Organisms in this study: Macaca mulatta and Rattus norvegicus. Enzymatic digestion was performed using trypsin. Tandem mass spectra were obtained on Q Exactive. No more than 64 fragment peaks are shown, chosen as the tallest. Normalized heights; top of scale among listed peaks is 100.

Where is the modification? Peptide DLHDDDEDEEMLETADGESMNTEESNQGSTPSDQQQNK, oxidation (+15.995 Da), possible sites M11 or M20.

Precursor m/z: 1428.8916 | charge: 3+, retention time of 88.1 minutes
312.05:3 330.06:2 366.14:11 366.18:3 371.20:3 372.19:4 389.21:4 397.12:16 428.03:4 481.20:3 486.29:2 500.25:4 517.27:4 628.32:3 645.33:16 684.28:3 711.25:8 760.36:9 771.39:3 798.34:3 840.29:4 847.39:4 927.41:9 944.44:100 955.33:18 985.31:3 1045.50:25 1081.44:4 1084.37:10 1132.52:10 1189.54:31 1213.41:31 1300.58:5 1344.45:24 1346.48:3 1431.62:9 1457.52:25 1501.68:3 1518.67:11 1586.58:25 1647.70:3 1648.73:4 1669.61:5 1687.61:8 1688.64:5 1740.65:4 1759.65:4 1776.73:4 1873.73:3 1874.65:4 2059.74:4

It sits on M20: DLHDDDEDEEMLETADGESM[+15.9949]NTEESNQGSTPSDQQQNK. Supporting ion data: b_11 at 1344.45, b_12 at 1457.52 and b_13 at 1586.58. Fit: M20, not M11.

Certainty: confident
Explained peaks:
ion	m/z
y_8	944.44
y_11	1189.54
b_10	1213.41
b_13	1586.58
b_12	1457.52
y_9	1045.50
b_11	1344.45
b_8	955.33
y_5	645.33
y_14	1518.67
b_9	1084.37
y_10	1132.52
y_13	1431.62
y_6	760.36
y_8-NH3	927.41
b_6	711.25
b_14	1687.61
y_12-NH3	1300.58
b_14-H2O	1669.61
y_4	517.27
b_18	2059.74
y_3	389.21
b_7	840.29
y_4-NH3	500.25
y_7	847.39
y_3-NH3	372.19
b_15-H2O	1740.65
y_15	1647.70
y_3-H2O	371.20
b_4	481.20
b_3	366.18